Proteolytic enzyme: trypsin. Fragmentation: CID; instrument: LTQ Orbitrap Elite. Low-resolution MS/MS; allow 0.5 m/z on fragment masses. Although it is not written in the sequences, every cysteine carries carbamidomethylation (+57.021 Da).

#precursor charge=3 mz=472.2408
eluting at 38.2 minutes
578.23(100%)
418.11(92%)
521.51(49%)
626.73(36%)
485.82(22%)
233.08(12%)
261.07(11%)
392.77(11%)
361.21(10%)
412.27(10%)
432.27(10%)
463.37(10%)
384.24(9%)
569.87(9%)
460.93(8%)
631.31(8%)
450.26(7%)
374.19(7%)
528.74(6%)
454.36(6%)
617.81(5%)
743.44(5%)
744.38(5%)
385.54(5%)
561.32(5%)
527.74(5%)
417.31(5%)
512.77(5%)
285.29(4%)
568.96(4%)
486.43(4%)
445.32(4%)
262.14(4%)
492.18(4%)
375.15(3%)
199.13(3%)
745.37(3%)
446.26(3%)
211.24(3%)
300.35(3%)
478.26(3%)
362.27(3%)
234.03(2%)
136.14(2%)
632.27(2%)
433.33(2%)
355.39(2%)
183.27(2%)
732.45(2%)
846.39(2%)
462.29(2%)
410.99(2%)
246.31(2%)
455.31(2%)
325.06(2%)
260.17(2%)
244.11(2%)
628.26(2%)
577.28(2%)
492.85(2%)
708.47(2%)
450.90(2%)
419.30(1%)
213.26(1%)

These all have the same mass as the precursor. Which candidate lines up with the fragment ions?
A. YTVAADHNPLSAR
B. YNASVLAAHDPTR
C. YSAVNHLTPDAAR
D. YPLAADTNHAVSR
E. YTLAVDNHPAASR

Best fit: D
The number of matched b and y ions is 4 for A, 5 for B, 6 for C, 20 for D and 3 for E.

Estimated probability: 99%
Peak assignments: 578.23: y11++, 418.11: y12+++, 521.51: y10++, 626.73: y12++, 485.82: y9++, 233.08: a2, 261.07: b2, 392.77: y7++, 361.21: y3, 412.27: y12-H2O+++ or y12-NH3+++, 432.27: y4, 631.31: b6, 450.26: y8++, 374.19: b3, 527.74: b10++, 445.32: b4, 492.18: b9++, 362.27: y3 13C, 632.27: b6 13C, 433.33: y4 13C, 732.45: b7, 846.39: b8